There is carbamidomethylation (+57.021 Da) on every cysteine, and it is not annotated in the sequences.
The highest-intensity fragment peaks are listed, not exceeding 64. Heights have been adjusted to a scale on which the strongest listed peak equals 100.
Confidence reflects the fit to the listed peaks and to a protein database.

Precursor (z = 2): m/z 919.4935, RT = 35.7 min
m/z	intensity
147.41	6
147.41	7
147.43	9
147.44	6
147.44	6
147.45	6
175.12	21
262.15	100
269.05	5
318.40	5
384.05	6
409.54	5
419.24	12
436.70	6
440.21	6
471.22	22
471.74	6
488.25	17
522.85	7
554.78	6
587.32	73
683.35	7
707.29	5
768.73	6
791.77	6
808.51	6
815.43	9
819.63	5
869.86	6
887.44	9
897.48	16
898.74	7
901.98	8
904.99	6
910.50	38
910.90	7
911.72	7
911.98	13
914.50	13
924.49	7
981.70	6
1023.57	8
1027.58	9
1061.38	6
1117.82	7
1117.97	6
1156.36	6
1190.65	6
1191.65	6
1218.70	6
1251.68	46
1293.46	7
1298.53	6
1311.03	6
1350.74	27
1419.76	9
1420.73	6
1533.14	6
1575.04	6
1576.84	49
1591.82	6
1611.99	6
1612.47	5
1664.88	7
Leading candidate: VYRTQYLVVEVPESR (99%)
Precursor mass error: -0.5 ppm
Marked peaks:
147.41	6	?
147.41	7	?
147.43	9	?
147.44	6	?
147.44	6	?
147.45	6	?
175.12	21	y1
262.15	100	y2
269.05	5	?
318.40	5	?
384.05	6	?
409.54	5	?
419.24	12	b3
436.70	6	?
440.21	6	?
471.22	22	y4-NH3
471.74	6	?
488.25	17	y4
522.85	7	?
554.78	6	?
587.32	73	y5
683.35	7	?
707.29	5	?
768.73	6	?
791.77	6	?
808.51	6	?
815.43	9	y7
819.63	5	?
869.86	6	?
887.44	9	?
897.48	16	y8-NH3
898.74	7	?
901.98	8	?
904.99	6	?
910.50	38	prec-H2O²⁺
910.90	7	?
911.72	7	?
911.98	13	?
914.50	13	y8
924.49	7	b7
981.70	6	?
1023.57	8	b8
1027.58	9	y9
1061.38	6	?
1117.82	7	?
1117.97	6	?
1156.36	6	?
1190.65	6	y10
1191.65	6	y10 isotope
1218.70	6	?
1251.68	46	b10
1293.46	7	?
1298.53	6	?
1311.03	6	?
1350.74	27	b11
1419.76	9	y12
1420.73	6	?
1533.14	6	?
1575.04	6	?
1576.84	49	b13
1591.82	6	?
1611.99	6	?
1612.47	5	?
1664.88	7	?

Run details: The sample: run type: standard. For these spectra the fragmentation method was HCD. These are synthetic peptides, not a digest.